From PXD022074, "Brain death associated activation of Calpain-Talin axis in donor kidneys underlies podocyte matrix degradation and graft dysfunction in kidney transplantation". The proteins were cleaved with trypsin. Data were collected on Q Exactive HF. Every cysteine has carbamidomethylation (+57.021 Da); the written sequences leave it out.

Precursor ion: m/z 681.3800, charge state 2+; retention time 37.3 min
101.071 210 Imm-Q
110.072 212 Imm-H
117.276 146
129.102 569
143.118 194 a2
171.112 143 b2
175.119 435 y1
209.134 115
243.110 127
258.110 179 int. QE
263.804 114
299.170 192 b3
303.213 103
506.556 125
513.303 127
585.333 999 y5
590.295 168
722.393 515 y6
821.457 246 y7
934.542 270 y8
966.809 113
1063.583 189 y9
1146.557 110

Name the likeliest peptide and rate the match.
AVQELVHPVVDR (high, 99%)